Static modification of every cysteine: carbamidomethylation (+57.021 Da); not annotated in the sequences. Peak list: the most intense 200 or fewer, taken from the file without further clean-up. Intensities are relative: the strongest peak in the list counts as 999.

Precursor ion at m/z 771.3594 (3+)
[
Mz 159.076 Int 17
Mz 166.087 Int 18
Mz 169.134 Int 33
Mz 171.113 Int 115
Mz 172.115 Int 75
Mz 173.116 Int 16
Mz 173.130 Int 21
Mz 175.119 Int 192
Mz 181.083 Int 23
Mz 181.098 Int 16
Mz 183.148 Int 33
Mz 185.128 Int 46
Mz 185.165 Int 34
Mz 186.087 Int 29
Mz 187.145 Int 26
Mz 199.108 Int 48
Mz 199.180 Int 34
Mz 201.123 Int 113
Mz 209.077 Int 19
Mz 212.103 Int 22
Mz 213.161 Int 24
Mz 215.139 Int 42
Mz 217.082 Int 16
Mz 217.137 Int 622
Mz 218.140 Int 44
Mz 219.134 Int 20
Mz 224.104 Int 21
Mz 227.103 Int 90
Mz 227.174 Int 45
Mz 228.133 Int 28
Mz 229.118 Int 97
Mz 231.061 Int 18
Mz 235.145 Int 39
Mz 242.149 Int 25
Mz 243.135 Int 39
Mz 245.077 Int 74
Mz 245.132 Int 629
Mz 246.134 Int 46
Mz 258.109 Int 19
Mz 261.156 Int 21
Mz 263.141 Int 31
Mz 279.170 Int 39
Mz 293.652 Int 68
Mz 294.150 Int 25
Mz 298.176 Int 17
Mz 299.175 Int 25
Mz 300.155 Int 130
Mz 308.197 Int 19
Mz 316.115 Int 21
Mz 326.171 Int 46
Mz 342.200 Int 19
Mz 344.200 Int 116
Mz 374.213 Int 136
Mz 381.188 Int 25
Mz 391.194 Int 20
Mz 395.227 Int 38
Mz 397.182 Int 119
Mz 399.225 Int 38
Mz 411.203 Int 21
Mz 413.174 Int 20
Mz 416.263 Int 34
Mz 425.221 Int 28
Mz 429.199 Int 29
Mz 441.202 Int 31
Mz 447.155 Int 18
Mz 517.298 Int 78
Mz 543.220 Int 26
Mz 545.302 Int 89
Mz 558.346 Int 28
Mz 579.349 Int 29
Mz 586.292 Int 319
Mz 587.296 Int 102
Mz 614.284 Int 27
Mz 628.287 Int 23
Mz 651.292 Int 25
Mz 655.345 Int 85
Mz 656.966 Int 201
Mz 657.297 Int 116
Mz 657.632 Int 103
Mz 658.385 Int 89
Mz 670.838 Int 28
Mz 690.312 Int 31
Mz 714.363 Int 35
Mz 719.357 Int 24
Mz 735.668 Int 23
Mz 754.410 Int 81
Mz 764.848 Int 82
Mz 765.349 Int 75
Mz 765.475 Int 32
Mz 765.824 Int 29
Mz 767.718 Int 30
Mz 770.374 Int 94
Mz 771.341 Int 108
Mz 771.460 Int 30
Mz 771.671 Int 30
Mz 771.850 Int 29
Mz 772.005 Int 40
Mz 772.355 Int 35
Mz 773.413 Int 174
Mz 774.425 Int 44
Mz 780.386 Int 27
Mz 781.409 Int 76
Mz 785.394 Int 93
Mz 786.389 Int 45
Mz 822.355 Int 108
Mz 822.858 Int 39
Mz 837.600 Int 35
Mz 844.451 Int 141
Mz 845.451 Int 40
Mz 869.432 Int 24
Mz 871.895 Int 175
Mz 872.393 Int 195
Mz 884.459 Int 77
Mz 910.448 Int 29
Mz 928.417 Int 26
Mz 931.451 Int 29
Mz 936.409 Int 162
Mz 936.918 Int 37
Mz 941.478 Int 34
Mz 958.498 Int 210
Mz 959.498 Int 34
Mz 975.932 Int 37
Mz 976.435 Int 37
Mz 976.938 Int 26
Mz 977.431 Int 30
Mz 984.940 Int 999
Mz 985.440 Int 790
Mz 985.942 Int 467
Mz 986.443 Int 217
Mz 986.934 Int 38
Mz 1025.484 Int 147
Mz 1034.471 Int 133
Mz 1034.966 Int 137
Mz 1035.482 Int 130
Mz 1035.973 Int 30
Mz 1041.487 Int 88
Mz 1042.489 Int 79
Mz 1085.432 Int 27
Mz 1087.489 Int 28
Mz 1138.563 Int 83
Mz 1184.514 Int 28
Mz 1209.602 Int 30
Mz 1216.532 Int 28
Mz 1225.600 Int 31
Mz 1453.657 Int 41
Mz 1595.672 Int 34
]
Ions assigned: 175.119: y1, 374.213: y3, 586.292: y5, 293.652: y5 2+, 714.363: y6, 785.394: y7, 884.459: y8, 628.287: y11 2+, 764.848: y13 2+, 822.355: y14 2+, 871.895: y15 2+, 936.409: y16 2+, 984.940: y17 2+, 656.966: y17 3+, 1034.471: y18 2+, 245.132: b2, 344.200: b3, 975.932: y17-H2O 2+, 1025.484: y18-H2O 2+, 217.137: a2, 171.113: internal VA, 185.165: internal IV-CO, 199.108: internal PE-CO, 201.123: internal EV-CO, 213.161: internal IV, 227.103: internal PE, 229.118: internal EV, 326.171: internal VPE, 218.140: a2 isotope, 246.134: b2 isotope, 294.150: y5 2+ isotope, 587.296: y5 isotope, 657.297: y17 3+ isotope, 657.632: y17 3+ 2nd isotope, 765.349: y13 2+ isotope, 822.858: y14 2+ isotope, 872.393: y15 2+ isotope, 936.918: y16 2+ isotope, 976.435: y17-H2O 2+ isotope, 976.938: y17-H2O 2+ 2nd isotope, 985.440: y17 2+ isotope, 985.942: y17 2+ 2nd isotope, 986.443: y17 2+ 3rd isotope, 1034.966: y18 2+ isotope
Candidate: MIVPEVDCIFSDVAQPDQAR, carrying a sodium ion in place of a proton (+21.982 Da) at an undetermined site (prob. 90%)
Neutral mass: 2311.056 Da

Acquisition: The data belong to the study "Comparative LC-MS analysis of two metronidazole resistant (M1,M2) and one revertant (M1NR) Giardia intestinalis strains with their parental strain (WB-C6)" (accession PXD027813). The sample was obtained from Giardia lamblia ATCC 50803. The sample: material: trophozoite cells; medium: TYI-S-33; strain: WB-C6; genotype: parental, metronidazole sensitive. The proteins were cleaved with trypsin. Spectra were acquired by HCD fragmentation; the instrument was Q Exactive Plus.